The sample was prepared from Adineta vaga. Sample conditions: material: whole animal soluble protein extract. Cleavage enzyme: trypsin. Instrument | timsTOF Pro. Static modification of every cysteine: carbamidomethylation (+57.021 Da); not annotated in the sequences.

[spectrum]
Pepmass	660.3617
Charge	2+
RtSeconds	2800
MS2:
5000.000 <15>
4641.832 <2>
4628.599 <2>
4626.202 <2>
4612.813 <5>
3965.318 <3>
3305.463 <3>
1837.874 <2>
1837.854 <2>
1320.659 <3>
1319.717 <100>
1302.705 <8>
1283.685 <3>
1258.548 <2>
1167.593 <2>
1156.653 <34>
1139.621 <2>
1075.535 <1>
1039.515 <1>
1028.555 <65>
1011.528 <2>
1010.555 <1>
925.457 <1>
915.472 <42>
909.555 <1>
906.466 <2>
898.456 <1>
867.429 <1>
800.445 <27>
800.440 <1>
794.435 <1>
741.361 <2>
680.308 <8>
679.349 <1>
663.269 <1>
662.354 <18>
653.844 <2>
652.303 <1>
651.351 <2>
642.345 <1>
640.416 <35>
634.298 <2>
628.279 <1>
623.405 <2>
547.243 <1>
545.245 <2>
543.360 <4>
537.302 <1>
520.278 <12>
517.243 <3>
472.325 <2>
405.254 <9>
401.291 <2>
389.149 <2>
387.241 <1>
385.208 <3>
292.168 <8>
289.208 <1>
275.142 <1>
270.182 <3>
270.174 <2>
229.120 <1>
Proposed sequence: YKLDCPAALLR
Est. probability: 65%
Other possibilities: YKLDCPAAILR (prob. 35%)
Neutral mass: 1318.709 Da
Interpreted peaks (best match):
int(LD)	229.120
b2-NH3	275.142
b2	292.168
b3-H2O	387.241
int(LDC)	389.149
y3	401.291
b3	405.254
y4	472.325
int(KLDC)	517.243
b4	520.278
y5	543.360
y6	640.416
prec-H2O++	651.351
b5	680.308
y7	800.445
y8	915.472
y9-H2O	1010.555
y9-NH3	1011.528
y9	1028.555
y10-NH3	1139.621
y10	1156.653
prec	1319.717